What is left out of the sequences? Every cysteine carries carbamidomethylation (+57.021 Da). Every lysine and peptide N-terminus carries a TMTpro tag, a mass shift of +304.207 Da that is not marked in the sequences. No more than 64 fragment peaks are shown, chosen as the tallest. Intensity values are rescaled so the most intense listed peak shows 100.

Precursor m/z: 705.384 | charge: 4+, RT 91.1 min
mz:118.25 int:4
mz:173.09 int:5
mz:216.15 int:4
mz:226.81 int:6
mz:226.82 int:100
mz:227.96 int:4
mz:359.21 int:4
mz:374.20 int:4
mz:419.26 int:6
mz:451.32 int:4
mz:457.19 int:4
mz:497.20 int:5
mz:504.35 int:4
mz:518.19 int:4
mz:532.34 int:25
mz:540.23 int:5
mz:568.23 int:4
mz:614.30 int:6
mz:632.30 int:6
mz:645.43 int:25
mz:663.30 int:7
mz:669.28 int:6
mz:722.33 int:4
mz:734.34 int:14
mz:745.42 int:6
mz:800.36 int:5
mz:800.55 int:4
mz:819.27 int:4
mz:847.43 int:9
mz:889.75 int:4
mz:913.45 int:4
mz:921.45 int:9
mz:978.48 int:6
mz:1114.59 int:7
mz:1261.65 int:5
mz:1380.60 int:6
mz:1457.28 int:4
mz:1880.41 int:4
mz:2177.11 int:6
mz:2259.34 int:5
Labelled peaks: b1 = 419.26 | PTEE internal = 457.19 | a2 = 504.35 | b2 = 532.34 | b3 = 645.43 | y6 = 663.30 | y7 = 734.34 | y8 = 847.43 | y11 = 1114.59 | y12 = 1261.65
What it could be:
- NIIPTEETIEIFPGLLASTNEGR (90%)
Molecular formula: C119[13C]7H205N29[15N]2O41 | Theoretical neutral mass: 2817.5085 Da | Matched intensity: 30% | Backbone bonds with an ion: 8 of 22 | Protein match: Uncharacterized protein (Bd3604, Q6MHE5) | Protein's organism: Bdellovibrio bacteriovorus | Measured neutral mass: 2817.507 Da

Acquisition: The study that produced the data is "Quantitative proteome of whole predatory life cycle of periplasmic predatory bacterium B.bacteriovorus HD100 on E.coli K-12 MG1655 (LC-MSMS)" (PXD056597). Species sampled: Bdellovibrio bacteriovorus HD100. Sample details: strain: HD100 and K-12 MG1655; material: cell pellet; genotype: wild type; medium: Ca/HEPES buffer. The protein sample was treated with trypsin for digestion. The instrument was Orbitrap Fusion Lumos.